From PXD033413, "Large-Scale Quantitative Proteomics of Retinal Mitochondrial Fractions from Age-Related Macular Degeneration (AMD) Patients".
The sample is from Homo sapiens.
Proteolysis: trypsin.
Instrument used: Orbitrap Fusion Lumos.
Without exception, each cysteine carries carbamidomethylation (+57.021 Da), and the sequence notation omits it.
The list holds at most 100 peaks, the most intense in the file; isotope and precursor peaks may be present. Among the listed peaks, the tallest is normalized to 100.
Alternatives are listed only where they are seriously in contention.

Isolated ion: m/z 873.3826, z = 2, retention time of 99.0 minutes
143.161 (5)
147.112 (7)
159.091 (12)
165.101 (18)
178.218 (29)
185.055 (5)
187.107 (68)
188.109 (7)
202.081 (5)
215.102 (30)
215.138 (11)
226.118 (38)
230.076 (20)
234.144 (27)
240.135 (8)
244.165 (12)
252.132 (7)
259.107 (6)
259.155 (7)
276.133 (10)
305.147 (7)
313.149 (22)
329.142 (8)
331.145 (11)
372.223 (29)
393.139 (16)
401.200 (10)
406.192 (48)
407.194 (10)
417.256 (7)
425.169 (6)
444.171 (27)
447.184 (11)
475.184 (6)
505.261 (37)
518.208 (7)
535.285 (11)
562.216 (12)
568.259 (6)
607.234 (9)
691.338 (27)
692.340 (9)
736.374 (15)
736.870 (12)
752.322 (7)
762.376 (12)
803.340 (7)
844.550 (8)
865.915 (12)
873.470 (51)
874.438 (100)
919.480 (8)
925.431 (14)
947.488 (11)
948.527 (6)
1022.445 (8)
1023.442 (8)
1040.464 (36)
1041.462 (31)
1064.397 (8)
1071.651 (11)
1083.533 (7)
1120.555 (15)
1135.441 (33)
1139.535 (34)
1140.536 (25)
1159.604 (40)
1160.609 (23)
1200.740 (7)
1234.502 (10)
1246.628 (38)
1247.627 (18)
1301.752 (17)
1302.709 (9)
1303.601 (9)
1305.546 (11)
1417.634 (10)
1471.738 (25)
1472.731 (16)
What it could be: {"DVNDYVS[Formyl]YAWVGDSK": 0.90}
Mods: formylation on S7
Chemical formula: C78H108N18O28
Calculated mass: 1744.7580 Da
Precursor error: -4.2 ppm
Cleavages seen: 12 of 14
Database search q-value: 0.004
Measured neutral mass: 1744.751 Da
Residues the ladder does not order: D1-V2, G12-D13
Peak assignments:
mz,ion
147.11,y1
234.14,y2
406.19,y4
505.26,y5
691.34,y6
762.38,y7
925.43,y8
1040.46,y9
1139.54,y10
1417.63,y12
215.10,b2
329.14,b3
444.17,b4
607.23,b5
1022.45,y9-H2O
187.11,a2
393.14,int. NDY
159.09,imm. W
188.11,a2 iso1
407.19,y4 iso1
692.34,y6 iso1
1023.44,y9-H2O iso1
1041.46,y9 iso1
1140.54,y10 iso1